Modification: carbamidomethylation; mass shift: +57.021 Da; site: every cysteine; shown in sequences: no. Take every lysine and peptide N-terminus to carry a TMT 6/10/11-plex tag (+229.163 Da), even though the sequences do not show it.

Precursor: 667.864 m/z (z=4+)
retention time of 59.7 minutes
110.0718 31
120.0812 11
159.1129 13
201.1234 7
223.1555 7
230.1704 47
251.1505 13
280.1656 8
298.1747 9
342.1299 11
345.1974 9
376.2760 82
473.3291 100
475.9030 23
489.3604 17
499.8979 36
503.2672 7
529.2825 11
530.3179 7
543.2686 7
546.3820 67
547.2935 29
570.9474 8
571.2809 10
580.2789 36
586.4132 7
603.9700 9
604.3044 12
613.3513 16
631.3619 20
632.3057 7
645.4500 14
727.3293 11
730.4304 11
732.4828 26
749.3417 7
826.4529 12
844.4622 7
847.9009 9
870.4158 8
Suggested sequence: DTTPLSVLCGADIQVVSVGIK + a calcium ion in place of two protons (+37.947 Da) (site open) [about even, 40%]
Fragment ions: y1 at 376.28, y3 at 546.38, cleaved tag at 230.17, b3 at 547.29, y5 at 732.48, y2 at 489.36, y4 at 645.45, b6-H2O at 826.45, b3-H2O at 529.28, b1 at 345.20, PLS internal at 298.17, PLS-H2O internal at 280.17, b6 at 844.46

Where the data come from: Sample source (organism): Mus musculus. Experimental condition: strain: C57BL/6 background; material: tibialis anterior muscle; health: mixed: healthy and Duchenne muscular dystrophy models; multiplexed genotypes: wild type, mdx, mdx52 (3 mice each); fraction: IEF fraction 23. Digestion was done with trypsin. Acquired on Q Exactive with HCD.